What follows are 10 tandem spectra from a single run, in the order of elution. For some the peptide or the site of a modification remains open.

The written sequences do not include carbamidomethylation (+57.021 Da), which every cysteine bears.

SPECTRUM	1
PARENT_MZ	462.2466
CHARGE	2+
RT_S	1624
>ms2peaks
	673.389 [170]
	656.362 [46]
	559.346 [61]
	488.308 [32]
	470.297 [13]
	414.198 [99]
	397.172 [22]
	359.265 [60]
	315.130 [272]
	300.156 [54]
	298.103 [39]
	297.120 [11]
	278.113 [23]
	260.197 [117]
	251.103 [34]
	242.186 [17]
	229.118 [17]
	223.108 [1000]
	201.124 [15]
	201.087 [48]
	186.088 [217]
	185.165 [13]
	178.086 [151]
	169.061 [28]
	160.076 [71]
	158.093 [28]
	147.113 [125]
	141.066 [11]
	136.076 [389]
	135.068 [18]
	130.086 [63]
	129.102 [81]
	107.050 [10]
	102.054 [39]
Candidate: SYNAEVLK
Certainty: 0.99
Elemental formula: C41H66N10O14
Error: +2.9 ppm
Backbone bonds with an ion: 6 of 7
Residues the ladder does not order: S1-Y2
Marked peaks:
147.113 y1+
260.197 y2+
359.265 y3+
488.308 y4+
559.346 y5+
673.389 y6+
251.103 b2+
129.102 y1-H2O+
130.086 y1-NH3+
242.186 y2-H2O+
470.297 y4-H2O+
656.362 y6-NH3+
223.108 a2+
158.093 int NA-CO
186.088 int NA
201.087 int AE
201.124 int EV-CO
229.118 int EV
278.113 int YN
297.120 int NAE-H2O
300.156 int AEV
315.130 int NAE
414.198 int NAEV
102.054 imm(E)
136.076 imm(Y)

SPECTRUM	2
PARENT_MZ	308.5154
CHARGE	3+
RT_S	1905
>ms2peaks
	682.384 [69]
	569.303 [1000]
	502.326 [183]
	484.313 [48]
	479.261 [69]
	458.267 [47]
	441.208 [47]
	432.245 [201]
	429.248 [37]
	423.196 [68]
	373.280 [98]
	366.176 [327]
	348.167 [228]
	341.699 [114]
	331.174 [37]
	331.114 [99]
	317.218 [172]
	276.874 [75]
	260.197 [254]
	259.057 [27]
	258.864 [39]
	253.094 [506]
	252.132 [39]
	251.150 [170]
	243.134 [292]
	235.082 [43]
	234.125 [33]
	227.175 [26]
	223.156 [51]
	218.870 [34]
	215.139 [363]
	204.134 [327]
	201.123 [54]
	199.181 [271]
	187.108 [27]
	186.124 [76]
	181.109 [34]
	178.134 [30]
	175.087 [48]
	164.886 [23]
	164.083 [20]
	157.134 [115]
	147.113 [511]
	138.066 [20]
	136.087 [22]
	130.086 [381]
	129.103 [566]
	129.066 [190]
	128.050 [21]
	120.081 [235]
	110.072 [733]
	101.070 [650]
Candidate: GALLHDIGK
Certainty: 0.99
Elemental formula: C41H70N12O12
Error: +0.8 ppm
Backbone bonds with an ion: 7 of 8
Residues the ladder does not order: G1-A2
Marked peaks:
147.113 y1+
204.134 y2+
317.218 y3+
432.245 y4+
569.303 y5+
682.384 y6+
341.699 y6++
129.066 b2+
129.103 y1-H2O+
130.086 y1-NH3+
186.124 y2-H2O+
187.108 y2-NH3+
101.070 a2+
199.181 int LL-CO
223.156 int LH-CO
227.175 int LL
251.150 int LH
253.094 int HD
366.176 int LHD
423.196 int HDIG
479.261 int LLHD
110.072 imm(H)

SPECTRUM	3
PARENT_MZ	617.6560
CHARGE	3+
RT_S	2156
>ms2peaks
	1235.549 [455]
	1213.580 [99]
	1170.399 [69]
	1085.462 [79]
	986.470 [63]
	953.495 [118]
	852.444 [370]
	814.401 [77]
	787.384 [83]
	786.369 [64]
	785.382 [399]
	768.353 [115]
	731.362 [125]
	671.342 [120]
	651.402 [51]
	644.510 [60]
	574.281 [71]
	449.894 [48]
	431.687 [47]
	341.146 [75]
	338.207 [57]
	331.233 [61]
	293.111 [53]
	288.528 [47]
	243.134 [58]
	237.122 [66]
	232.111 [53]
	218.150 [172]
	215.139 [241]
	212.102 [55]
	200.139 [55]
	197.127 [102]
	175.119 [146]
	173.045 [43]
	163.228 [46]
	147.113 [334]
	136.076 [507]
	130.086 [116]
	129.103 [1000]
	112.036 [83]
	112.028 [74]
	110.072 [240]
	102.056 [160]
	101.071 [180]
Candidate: KLGEENNLTYEQTLAK
Certainty: 0.90
Elemental formula: C80H131N21O29
Error: +2.2 ppm
Backbone bonds with an ion: 7 of 15
Residues the ladder does not order: K1-N6, Y10-T13
Marked peaks:
147.113 y1+
218.150 y2+
331.233 y3+
852.444 y7+
953.495 y8+
671.342 b6+
785.382 b7+
129.103 y1-H2O+
130.086 y1-NH3+
200.139 y2-H2O+
768.353 b7-NH3+
101.071 imm(Q)
102.056 imm(E)
136.076 imm(Y)

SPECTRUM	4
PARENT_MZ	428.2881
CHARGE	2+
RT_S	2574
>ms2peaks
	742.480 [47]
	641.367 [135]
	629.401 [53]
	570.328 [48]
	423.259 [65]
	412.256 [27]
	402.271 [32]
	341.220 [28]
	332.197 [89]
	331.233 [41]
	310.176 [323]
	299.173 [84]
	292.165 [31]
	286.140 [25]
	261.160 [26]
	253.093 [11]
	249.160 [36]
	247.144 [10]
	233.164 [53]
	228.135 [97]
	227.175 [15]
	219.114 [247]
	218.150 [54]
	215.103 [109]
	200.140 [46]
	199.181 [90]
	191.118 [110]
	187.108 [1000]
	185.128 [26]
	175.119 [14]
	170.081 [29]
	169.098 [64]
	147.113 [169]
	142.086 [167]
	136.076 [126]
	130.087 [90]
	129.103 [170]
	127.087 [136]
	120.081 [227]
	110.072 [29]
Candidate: ILNLALAK
Certainty: 0.90
Elemental formula: C40H74N10O10
Error: +3.2 ppm
Backbone bonds with an ion: 7 of 7
Residues the ladder does not order: none
Marked peaks:
147.113 y1+
218.150 y2+
331.233 y3+
402.271 y4+
629.401 y6+
742.480 y7+
227.175 b2+
341.220 b3+
129.103 y1-H2O+
130.087 y1-NH3+
200.140 y2-H2O+
199.181 a2+
Probably co-isolated: DVAFIYK (2+, m/z 428.24): b2+ 215.103, b3+ 286.140, y2+ 310.176, y3+ 423.259, y4+ 570.328, y5+ 641.367

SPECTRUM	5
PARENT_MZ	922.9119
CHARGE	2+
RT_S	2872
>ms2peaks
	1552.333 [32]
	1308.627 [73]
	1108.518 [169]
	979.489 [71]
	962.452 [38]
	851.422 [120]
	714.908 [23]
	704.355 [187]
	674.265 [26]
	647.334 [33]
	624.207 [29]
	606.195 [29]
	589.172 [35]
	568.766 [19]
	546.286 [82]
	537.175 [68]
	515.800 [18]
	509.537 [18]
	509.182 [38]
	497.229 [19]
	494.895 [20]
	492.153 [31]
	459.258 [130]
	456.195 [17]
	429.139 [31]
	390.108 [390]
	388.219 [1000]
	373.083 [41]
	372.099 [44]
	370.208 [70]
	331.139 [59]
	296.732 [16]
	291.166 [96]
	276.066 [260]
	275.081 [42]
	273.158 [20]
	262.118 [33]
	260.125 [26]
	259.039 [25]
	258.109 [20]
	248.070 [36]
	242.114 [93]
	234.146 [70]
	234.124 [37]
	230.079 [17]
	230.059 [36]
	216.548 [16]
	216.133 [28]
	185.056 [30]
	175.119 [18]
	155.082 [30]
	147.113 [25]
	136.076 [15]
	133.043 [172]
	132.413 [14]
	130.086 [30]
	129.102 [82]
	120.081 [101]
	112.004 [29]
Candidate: CDNFSIEQFGTSAPGSK
Certainty: 0.99
Elemental formula: C78H117N21O29S
Error: +2.5 ppm
Backbone bonds with an ion: 15 of 16
Residues the ladder does not order: C1-D2
Marked peaks:
147.113 y1+
234.146 y2+
291.166 y3+
388.219 y4+
459.258 y5+
546.286 y6+
647.334 y7+
704.355 y8+
851.422 y9+
979.489 y10+
1108.518 y11+
1308.627 y13+
276.066 b2+
390.108 b3+
537.175 b4+
624.207 b5+
129.102 y1-H2O+
130.086 y1-NH3+
216.133 y2-H2O+
273.158 y3-H2O+
370.208 y4-H2O+
962.452 y10-NH3+
372.099 b3-H2O+
373.083 b3-NH3+
606.195 b5-H2O+
133.043 a1+
248.070 a2+
509.182 a4+
155.082 int PG
230.079 int DN
234.124 int NF-CO
242.114 int PGS
258.109 int EQ
260.125 int TSA
262.118 int NF
120.081 imm(F)

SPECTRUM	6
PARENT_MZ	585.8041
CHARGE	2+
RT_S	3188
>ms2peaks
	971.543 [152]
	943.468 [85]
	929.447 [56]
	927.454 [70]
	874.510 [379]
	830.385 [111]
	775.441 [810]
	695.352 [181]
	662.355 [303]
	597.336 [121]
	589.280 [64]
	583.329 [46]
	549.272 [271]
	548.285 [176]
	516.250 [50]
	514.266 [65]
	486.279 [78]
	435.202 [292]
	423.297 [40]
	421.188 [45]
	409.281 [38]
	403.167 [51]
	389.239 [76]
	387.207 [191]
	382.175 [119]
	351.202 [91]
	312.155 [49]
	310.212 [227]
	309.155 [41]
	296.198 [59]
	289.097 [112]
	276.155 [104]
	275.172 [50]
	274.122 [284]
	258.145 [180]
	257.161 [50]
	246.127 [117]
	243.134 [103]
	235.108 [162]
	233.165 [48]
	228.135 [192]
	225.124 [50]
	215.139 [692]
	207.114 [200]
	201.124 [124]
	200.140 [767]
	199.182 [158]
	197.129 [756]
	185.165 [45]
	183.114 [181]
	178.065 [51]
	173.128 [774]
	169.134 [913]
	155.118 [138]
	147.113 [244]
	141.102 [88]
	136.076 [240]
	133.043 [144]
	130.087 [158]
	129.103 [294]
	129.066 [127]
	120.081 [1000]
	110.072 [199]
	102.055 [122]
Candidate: NILANMYGFK
Certainty: 0.99
Elemental formula: C54H83N13O14S
Error: +2.8 ppm
Backbone bonds with an ion: 5 of 9
Residues the ladder does not order: N1-I2, A4-M6, G8-F9
Marked peaks:
147.113 y1+
351.202 y3+
514.266 y4+
830.385 y7+
943.468 y8+
228.135 b2+
129.103 y1-H2O+
130.087 y1-NH3+
200.140 a2+
120.081 imm(F)
136.076 imm(Y)
Probably co-isolated: SLPVILCIEK (2+, m/z 586.34): b2+ 201.124, y2+ 276.155, y3+ 389.239, y4+ 549.272, y5+ 662.355, y6+ 775.441, y7+ 874.510

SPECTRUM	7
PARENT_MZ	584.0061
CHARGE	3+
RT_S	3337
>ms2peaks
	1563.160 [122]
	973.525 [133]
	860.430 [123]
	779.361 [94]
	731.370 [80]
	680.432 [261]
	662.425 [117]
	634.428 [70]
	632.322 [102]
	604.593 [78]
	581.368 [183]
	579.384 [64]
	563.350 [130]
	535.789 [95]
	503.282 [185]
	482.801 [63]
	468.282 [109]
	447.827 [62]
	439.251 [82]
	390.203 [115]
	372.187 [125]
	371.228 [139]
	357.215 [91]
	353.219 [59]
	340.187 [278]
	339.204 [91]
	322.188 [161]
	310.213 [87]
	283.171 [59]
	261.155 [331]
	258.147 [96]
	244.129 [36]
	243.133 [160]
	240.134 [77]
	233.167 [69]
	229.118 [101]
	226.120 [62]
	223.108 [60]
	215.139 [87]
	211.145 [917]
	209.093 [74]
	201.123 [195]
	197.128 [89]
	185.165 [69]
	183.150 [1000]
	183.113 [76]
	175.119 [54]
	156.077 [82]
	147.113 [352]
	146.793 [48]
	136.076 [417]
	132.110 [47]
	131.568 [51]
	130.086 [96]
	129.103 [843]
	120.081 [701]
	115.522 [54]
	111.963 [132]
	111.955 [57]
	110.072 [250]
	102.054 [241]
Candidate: EKLPLVPLEVELENK
Certainty: 0.99
Elemental formula: C80H136N18O25
Error: +2.3 ppm
Backbone bonds with an ion: 12 of 14
Residues the ladder does not order: E1-K2, E9-V10
Marked peaks:
147.113 y1+
261.155 y2+
390.203 y3+
503.282 y4+
632.322 y5+
860.430 y7+
973.525 y8+
535.789 y9++
258.147 b2+
371.228 b3+
468.282 b4+
581.368 b5+
680.432 b6+
129.103 y1-H2O+
130.086 y1-NH3+
244.129 y2-NH3+
372.187 y3-H2O+
240.134 b2-H2O+
353.219 b3-H2O+
563.350 b5-H2O+
662.425 b6-H2O+
102.054 a1+
310.213 int PLV
340.187 int PLE

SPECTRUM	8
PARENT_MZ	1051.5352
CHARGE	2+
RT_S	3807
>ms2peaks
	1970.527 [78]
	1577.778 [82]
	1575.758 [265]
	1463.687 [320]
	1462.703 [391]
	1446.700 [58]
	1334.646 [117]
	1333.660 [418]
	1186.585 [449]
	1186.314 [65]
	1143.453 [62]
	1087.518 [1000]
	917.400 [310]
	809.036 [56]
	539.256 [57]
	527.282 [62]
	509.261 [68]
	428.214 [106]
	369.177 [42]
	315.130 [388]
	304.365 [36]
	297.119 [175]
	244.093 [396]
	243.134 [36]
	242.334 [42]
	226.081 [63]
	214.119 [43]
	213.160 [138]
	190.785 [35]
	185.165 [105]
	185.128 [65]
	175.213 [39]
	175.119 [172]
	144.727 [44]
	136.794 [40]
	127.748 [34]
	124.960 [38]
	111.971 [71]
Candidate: LVNEAIEFVGLTNYSNYR
Certainty: 0.99
Elemental formula: C95H144N24O30
Error: +3.7 ppm
Backbone bonds with an ion: 9 of 17
Residues the ladder does not order: L1-V2, N3-A5, G10-L11, T12-Y14, S15-Y17
Marked peaks:
175.119 y1+
539.256 y4+
917.400 y7+
1087.518 y9+
1186.585 y10+
1333.660 y11+
1462.703 y12+
1575.758 y13+
213.160 b2+
527.282 b5+
185.165 a2+
185.128 int AI
214.119 int VN
226.081 int NE-H2O
243.134 int IE
244.093 int NE
297.119 int NEA-H2O
315.130 int NEA
428.214 int NEAI

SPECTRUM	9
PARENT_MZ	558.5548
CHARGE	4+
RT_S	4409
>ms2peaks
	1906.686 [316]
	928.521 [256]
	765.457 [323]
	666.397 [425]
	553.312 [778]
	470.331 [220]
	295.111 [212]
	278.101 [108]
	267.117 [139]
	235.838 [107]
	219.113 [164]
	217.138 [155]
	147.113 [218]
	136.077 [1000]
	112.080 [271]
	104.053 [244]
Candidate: AIRPDIVYMLINCSDPLLK
Certainty: 0.90
Elemental formula: C100H167N25O28S2
Error: +2.1 ppm
Backbone bonds with an ion: 6 of 18
Residues the ladder does not order: A1-D5, M9-D15, P16-L18
Marked peaks:
147.113 y1+
470.331 y4+
553.312 b5+
666.397 b6+
765.457 b7+
928.521 b8+
267.117 int YM-CO
295.111 int YM
104.053 imm(M)
136.077 imm(Y)

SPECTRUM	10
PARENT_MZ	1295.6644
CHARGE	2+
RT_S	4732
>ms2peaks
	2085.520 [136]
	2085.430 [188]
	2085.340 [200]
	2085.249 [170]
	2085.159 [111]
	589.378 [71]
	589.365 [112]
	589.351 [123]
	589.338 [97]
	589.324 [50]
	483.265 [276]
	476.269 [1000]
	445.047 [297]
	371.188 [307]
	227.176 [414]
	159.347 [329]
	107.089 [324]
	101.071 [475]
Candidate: ILQEDGVDVQETDLGEFIISLEK
Certainty: 0.60
Alternatives: something else (0.40)
Marked peaks:
476.269 y4+
589.351 y5+
227.176 b2+
101.071 imm(Q)

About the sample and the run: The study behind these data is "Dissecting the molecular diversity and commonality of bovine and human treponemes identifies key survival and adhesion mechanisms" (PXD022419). The protease used was trypsin. Run on Q Exactive.